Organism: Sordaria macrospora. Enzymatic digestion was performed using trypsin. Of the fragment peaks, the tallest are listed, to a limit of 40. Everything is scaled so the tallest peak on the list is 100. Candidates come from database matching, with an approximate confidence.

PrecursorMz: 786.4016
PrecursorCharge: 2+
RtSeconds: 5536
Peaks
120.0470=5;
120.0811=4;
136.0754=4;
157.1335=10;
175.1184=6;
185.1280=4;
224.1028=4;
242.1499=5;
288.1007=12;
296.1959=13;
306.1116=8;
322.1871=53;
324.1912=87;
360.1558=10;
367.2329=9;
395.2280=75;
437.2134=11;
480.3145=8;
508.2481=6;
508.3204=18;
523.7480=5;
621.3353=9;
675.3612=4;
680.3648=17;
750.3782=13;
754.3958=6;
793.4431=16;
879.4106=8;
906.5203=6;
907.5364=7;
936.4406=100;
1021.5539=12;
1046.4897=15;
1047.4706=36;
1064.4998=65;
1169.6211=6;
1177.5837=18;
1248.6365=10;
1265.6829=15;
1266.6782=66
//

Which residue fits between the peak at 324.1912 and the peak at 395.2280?
The distance between the peaks is 71.0368, which fits the residue mass of alanine (A), 71.0371.

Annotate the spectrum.
Imm-F = 120.08; AI-CO internal = 157.13; y1+ = 175.12; AI internal = 185.13; IQ internal = 242.15; a3+ = 296.20; y2+ = 322.19; b3+ = 324.19; a4+ = 367.23; b4+ = 395.23; y3+ = 437.21; y4+ = 508.25; y9-H2O++ = 523.75; y5+ = 621.34; y6+ = 750.38; y8+ = 936.44; y9-H2O+ = 1046.49; y9-NH3+ = 1047.47; y9+ = 1064.50; y10+ = 1177.58

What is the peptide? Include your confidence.
[-17.0265]-QLVAIQGEELADFR
Confidence: fairly high, 90%
Probably co-isolated: GTM[+15.9949]PFDILGDTFLK (2+), giving b3+ = 306.11; y6+ = 680.36; y7+ = 793.44; y9+ = 1021.55; y11+ = 1265.68